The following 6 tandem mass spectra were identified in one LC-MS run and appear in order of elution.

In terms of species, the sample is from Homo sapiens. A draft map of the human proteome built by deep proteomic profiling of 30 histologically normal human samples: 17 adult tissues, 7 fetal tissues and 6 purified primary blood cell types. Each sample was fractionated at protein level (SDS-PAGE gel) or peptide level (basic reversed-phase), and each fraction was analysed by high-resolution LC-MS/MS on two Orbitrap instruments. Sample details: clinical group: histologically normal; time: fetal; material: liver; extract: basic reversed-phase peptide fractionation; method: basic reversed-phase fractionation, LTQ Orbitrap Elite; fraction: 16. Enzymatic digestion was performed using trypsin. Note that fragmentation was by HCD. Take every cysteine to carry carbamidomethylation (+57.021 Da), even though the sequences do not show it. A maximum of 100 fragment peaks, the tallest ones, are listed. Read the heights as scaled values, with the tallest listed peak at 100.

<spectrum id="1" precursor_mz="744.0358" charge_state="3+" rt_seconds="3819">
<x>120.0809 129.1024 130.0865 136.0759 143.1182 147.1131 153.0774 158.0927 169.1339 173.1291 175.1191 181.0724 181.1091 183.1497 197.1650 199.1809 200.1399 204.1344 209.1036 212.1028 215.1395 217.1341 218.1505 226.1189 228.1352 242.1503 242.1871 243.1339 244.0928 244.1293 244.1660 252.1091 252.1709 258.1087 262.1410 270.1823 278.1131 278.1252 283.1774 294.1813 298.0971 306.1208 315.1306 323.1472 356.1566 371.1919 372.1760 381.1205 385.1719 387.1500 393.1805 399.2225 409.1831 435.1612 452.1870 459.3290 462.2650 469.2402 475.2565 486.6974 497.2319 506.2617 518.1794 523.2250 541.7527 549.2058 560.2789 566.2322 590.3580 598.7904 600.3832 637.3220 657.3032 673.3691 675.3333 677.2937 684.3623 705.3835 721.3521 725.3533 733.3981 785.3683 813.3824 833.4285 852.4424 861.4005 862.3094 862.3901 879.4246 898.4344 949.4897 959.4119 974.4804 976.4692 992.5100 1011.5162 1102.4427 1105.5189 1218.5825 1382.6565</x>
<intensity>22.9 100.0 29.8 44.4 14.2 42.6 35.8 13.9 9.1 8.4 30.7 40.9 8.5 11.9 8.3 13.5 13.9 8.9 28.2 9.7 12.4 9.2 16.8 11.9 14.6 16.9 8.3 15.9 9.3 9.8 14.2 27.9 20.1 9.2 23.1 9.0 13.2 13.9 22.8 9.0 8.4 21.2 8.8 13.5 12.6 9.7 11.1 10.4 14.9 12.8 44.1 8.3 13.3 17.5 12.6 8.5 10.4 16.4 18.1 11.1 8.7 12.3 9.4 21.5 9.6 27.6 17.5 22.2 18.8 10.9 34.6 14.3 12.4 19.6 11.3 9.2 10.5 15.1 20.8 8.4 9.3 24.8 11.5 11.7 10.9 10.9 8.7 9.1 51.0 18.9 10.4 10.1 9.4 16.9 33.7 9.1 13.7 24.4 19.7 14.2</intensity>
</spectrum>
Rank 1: [Carbamyl]-HAAENPGKYNILGTNTIMDK
Est. probability: 99%
PTMs: carbamylation on the N-terminus
Monoisotopic mass: 2229.0848 Da
Matched intensity: 41%
Source protein: Heterogeneous nuclear ribonucleoprotein U (HNRNPU, Q00839)
Species: Homo sapiens
Interpreted peaks:
mz,ion
129.1024,y1-H2O
130.0865,y1-NH3
136.0759,immonium Y
147.1131,y1
153.0774,a1
181.0724,b1
244.1293,y2-H2O
252.1091,b2
262.1410,y2
283.1774,internal-PGK
315.1306,internal-AEN
323.1472,b3
393.1805,y3
452.1870,b4
497.2319,b9-H2O++
506.2617,y4
549.2058,b5-NH3
560.2789,internal-PGKYN
566.2322,b5
673.3691,internal-PGKYNI
721.3521,y6
862.3901,y8-NH3
879.4246,y8
976.4692,b18-NH3++
992.5100,y9

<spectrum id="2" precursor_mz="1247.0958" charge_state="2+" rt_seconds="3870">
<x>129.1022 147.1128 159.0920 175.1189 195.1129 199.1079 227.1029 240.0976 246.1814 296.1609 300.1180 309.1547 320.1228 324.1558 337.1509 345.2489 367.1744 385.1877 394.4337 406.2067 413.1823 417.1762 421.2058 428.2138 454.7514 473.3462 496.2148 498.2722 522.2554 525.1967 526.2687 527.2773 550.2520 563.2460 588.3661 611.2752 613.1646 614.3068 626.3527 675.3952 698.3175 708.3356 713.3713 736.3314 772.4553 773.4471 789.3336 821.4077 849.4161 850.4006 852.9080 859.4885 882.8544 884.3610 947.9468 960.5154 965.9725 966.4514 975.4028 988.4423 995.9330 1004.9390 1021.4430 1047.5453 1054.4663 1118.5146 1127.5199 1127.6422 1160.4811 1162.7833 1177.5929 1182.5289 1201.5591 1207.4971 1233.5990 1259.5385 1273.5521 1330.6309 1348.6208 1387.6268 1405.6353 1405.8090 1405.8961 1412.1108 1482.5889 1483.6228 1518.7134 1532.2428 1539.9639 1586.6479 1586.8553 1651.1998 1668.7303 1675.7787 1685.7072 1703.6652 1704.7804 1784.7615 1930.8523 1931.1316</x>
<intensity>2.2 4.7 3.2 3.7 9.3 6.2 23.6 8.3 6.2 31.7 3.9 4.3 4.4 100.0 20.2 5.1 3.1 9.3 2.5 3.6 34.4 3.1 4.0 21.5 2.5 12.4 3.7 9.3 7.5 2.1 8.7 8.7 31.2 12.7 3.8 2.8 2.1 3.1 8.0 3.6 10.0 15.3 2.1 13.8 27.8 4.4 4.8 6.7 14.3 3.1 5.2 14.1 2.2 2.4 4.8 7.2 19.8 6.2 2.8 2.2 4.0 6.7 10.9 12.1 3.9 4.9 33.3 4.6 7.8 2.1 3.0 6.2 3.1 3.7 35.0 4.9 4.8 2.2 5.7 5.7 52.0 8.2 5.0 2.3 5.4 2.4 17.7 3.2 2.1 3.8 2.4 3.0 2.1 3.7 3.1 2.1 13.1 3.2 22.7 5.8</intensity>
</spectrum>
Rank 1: [Gln->pyro-Glu]-QQPPEPEWIGDGESTSPSDKVVK
Est. probability: 99%
PTMs: cyclisation to pyroglutamate on the N-terminus
Monoisotopic mass: 2492.1707 Da
Matched intensity: 45%
Source protein: ATP-binding cassette sub-family F member 1 (ABCF1, Q8NE71)
Species: Homo sapiens
Interpreted peaks:
mz,ion
129.1022,y1-H2O
147.1128,y1
159.0920,immonium W
240.0976,b2
246.1814,y2
300.1180,internal-PSD
309.1547,a3
320.1228,b3-NH3
324.1558,internal-PPE
337.1509,b3
345.2489,y3
413.1823,internal-PEW
417.1762,b4-NH3
421.2058,internal-PPEP
428.2138,internal-PSDK
473.3462,y4
526.2687,internal-PEWI
550.2520,internal-PPEPE
563.2460,b5
588.3661,y5
626.3527,internal-PSDKVV
698.3175,internal-PEWIGD
736.3314,internal-PPEPEW
772.4553,y7
789.3336,b7
859.4885,y8
965.9725,y18++
1127.5199,b10-H2O

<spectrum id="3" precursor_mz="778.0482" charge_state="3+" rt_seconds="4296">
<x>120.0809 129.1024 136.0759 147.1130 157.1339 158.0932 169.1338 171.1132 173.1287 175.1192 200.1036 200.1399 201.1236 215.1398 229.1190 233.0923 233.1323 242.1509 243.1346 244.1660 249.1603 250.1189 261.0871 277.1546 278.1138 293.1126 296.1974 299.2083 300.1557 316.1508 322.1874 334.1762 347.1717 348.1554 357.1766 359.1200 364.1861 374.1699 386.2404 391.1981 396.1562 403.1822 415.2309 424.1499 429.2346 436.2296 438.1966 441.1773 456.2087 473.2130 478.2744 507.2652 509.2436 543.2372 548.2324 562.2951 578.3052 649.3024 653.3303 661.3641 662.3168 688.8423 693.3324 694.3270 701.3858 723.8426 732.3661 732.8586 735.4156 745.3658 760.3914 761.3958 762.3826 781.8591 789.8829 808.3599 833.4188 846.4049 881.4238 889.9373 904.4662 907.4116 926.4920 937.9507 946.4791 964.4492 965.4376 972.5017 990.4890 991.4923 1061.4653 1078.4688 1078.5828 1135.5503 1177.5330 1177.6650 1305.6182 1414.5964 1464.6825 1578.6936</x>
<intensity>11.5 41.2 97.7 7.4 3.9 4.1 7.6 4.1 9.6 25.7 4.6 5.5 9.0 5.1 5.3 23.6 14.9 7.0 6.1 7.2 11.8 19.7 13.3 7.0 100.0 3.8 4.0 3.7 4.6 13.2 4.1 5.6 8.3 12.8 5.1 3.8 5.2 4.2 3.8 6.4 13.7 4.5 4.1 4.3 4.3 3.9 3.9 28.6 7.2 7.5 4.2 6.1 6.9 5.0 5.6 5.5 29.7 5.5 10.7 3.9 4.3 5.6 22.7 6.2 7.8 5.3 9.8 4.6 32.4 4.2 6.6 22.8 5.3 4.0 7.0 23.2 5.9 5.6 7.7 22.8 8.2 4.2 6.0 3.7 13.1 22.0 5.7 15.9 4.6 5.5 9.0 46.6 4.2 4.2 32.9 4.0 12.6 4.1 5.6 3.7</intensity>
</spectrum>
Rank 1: YNYLSLDSAKVNGVDDAANFR
Est. probability: 99%
PTMs: none
Monoisotopic mass: 2331.1131 Da
Matched intensity: 52%
Source protein: Unconventional myosin-Ib (MYO1B, O43795)
Species: Homo sapiens
Interpreted peaks:
mz,ion
120.0809,immonium F
136.0759,immonium Y
158.0932,y1-NH3
173.1287,internal-LS-CO
175.1192,y1
200.1399,internal-AK
201.1236,internal-LS
229.1190,internal-LD
249.1603,internal-YL-CO
250.1189,a2
261.0871,b2-NH3
277.1546,internal-YL
278.1138,b2
299.2083,internal-AKV
316.1508,internal-SLD
322.1874,y2
347.1717,y6++
364.1861,internal-YLS
386.2404,internal-SAKV
391.1981,internal-NYL
403.1822,internal-SLDS
424.1499,b3-NH3
429.2346,internal-LSLD
436.2296,y3
441.1773,b3
507.2652,y4
578.3052,y5
653.3303,y12++
693.3324,y6
732.3661,y14++
789.8829,y15++
808.3599,y7
881.4238,y17-NH3++
889.9373,y17++
946.4791,y18++
964.4492,y9
1061.4653,y10-NH3

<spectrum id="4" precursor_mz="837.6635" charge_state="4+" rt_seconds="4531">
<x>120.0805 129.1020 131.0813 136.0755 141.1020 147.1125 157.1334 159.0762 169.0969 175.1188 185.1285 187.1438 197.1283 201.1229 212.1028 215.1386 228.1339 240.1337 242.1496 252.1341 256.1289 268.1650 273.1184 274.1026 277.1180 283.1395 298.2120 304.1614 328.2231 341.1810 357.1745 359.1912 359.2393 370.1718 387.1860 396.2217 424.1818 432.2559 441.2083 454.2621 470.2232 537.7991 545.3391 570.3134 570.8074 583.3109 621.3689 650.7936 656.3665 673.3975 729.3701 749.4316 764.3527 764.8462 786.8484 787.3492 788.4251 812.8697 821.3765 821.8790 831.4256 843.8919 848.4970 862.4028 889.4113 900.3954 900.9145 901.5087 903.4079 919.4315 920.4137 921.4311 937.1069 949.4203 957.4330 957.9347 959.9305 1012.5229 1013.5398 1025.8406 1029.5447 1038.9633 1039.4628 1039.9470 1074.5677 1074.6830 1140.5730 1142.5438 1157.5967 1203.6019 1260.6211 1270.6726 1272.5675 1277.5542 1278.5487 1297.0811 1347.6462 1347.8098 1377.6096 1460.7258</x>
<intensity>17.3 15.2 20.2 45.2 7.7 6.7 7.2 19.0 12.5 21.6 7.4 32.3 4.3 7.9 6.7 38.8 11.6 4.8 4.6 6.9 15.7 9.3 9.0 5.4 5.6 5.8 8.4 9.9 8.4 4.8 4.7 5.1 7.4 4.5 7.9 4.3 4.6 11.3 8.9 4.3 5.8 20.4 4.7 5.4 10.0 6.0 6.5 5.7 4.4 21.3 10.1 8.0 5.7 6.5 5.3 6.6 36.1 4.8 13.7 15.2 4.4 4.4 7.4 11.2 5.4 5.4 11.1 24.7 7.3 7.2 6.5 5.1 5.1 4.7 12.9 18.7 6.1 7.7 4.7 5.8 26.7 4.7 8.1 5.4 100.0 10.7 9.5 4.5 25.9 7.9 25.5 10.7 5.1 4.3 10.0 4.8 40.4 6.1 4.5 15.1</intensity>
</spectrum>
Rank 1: SANPAVSKDFSSHDEINNYLQQIDQLKER picked at isotope +1
Est. probability: 85%
PTMs: none
Monoisotopic mass: 3345.6226 Da
Matched intensity: 31%
Source protein: Golgin subfamily B member 1 (GOLGB1, Q14789)
Species: Homo sapiens
Interpreted peaks:
mz,ion
120.0805,immonium F
131.0813,a2
136.0755,immonium Y
159.0762,b2
175.1188,y1
268.1650,internal-PAV
273.1184,b3
283.1395,internal-ANP
304.1614,y2
357.1745,internal-EIN
370.1718,b4
424.1818,b5-NH3
432.2559,y3
441.2083,b5
545.3391,y4
570.3134,y9-H2O++
570.8074,y9-NH3++
656.3665,y5-NH3
673.3975,y5
786.8484,b15++
787.3492,b15++ M+1
788.4251,y6
831.4256,y13++
901.5087,y7
957.4330,b18++
957.9347,b18++ M+1
1038.9633,b19++
1039.4628,b19++ M+1

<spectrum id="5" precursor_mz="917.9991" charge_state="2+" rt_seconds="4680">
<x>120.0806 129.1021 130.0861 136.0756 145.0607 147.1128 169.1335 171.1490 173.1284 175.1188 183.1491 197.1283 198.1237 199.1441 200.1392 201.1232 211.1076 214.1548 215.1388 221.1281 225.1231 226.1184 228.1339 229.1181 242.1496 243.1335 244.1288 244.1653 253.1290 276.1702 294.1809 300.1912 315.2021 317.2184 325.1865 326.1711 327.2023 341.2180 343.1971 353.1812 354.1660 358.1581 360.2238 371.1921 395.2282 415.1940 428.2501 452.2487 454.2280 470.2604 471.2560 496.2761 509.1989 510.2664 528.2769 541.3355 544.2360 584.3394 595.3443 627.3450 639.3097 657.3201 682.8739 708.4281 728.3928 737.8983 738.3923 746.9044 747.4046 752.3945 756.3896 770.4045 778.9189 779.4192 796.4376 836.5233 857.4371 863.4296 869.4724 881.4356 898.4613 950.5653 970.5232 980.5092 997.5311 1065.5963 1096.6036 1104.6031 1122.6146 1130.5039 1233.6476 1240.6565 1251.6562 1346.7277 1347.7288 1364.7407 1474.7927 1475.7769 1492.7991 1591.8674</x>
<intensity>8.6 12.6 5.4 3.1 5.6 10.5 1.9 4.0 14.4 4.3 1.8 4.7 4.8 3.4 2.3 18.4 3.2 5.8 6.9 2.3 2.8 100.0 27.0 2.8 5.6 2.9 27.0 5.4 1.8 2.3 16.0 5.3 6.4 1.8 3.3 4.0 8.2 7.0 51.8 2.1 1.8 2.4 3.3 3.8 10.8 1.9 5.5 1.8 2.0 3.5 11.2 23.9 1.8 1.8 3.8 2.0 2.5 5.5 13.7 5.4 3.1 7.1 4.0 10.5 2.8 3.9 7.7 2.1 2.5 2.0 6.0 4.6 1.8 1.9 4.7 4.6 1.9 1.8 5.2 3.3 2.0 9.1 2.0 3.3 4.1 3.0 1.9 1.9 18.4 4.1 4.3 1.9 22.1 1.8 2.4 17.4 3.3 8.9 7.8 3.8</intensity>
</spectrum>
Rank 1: [Carbamyl]-TVVQLEGDNKLVTTFK
Est. probability: 99%
PTMs: carbamylation on the N-terminus
Monoisotopic mass: 1833.9836 Da
Matched intensity: 82%
Source protein: Fatty acid-binding protein, liver (FABP1, P07148)
Species: Homo sapiens
Interpreted peaks:
mz,ion
120.0806,immonium F
129.1021,y1-H2O
130.0861,y1-NH3
145.0607,b1
147.1128,y1
171.1490,internal-VV-CO
173.1284,internal-VT-CO
199.1441,internal-VV
200.1392,internal-VQ-CO
201.1232,internal-VT
214.1548,internal-QL-CO
215.1388,internal-LE-CO
225.1231,internal-LE-H2O
226.1184,b2-H2O
228.1339,internal-VQ
242.1496,internal-QL
243.1335,internal-LE
244.1288,b2
276.1702,y2-H2O
294.1809,y2
315.2021,a3
325.1865,b3-H2O
327.2023,internal-VVQ
341.2180,internal-VQL
343.1971,b3
353.1812,internal-QLE-H2O
371.1921,internal-QLE
395.2282,y3
415.1940,internal-GDNK
454.2280,b4-NH3
470.2604,internal-VQLE
471.2560,b4
496.2761,y4
584.3394,b5
595.3443,y5
682.8739,y12++
708.4281,y6
737.8983,y13-H2O++
738.3923,y13-NH3++
746.9044,y13++
747.4046,y13++ M+1
752.3945,b7-H2O
770.4045,b7
796.4376,y14++
836.5233,y7
950.5653,y8
1065.5963,y9
1104.6031,y10-H2O
1122.6146,y10
1233.6476,y11-H2O
1240.6565,b11
1251.6562,y11
1346.7277,y12-H2O
1347.7288,y12-H2O M+1
1364.7407,y12
1474.7927,y13-H2O
1475.7769,y13-NH3
1492.7991,y13
1591.8674,y14

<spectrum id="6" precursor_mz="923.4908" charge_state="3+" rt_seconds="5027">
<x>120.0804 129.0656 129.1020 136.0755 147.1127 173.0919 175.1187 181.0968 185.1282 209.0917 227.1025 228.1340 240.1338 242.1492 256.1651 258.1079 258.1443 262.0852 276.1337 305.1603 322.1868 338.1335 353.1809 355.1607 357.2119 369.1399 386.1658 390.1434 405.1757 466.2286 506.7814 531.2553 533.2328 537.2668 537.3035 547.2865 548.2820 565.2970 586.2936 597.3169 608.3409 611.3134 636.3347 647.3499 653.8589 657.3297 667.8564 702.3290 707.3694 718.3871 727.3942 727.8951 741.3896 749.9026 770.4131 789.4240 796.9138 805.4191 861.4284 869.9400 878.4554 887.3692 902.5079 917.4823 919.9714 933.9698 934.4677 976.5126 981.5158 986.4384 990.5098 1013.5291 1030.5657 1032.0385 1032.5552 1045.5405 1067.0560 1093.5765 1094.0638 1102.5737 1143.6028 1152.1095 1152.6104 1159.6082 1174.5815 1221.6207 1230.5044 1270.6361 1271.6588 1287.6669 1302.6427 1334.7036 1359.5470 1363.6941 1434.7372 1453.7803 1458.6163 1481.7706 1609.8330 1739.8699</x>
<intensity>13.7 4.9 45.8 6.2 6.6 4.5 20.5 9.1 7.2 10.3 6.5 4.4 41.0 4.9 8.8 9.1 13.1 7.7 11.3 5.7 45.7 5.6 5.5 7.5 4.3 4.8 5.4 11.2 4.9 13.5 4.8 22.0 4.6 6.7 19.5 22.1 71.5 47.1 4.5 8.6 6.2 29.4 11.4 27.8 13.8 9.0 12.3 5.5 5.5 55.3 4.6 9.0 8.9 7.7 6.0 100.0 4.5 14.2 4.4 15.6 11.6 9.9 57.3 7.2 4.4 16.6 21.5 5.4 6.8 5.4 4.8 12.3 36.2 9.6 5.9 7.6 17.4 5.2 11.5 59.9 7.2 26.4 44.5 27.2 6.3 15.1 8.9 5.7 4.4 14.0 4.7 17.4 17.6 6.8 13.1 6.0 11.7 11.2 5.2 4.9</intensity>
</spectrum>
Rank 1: [Gln->pyro-Glu]-QPEKVAATRQEIFQEQLAAVPEFR
Est. probability: 90%
PTMs: cyclisation to pyroglutamate on the N-terminus
Monoisotopic mass: 2767.4293 Da
Matched intensity: 78%
Source protein: Coatomer subunit gamma-1 (COPG1, Q9Y678)
Species: Homo sapiens
Interpreted peaks:
mz,ion
120.0804,immonium F
173.0919,internal-AT
175.1187,y1
181.0968,a2
185.1282,internal-LA
209.0917,b2
227.1025,internal-PE
240.1338,internal-EK-H2O
242.1492,internal-QL
256.1651,internal-LAA
258.1079,internal-QE
258.1443,internal-EK
276.1337,internal-FQ
305.1603,y2-NH3
322.1868,y2
338.1335,b3
357.2119,internal-EKV
386.1658,internal-QEQ
405.1757,internal-FQE
466.2286,b4
506.7814,y9-H2O++
531.2553,y4-NH3
533.2328,internal-FQEQ
537.3035,a5
547.2865,b5-H2O
548.2820,y4
565.2970,b5
608.3409,a6
611.3134,b11++
636.3347,b6
647.3499,y5
667.8564,b12++
707.3694,b7
718.3871,y6
741.3896,b13++
789.4240,y7
805.4191,b14++
861.4284,b15-NH3++
869.9400,b15++
902.5079,y8
917.4823,parent-H2O+++
933.9698,b16++
934.4677,b16++ M+1
990.5098,b17++
1030.5657,y9
1067.0560,y18++
1093.5765,y19-H2O++
1094.0638,y19-NH3++
1102.5737,y19++
1143.6028,y20-NH3++
1152.1095,y20++
1152.6104,y20++ M+1
1159.6082,y10
1221.6207,b11
1270.6361,y11-NH3
1287.6669,y11
1334.7036,b12
1434.7372,y12
1453.7803,a13
1481.7706,b13
1609.8330,b14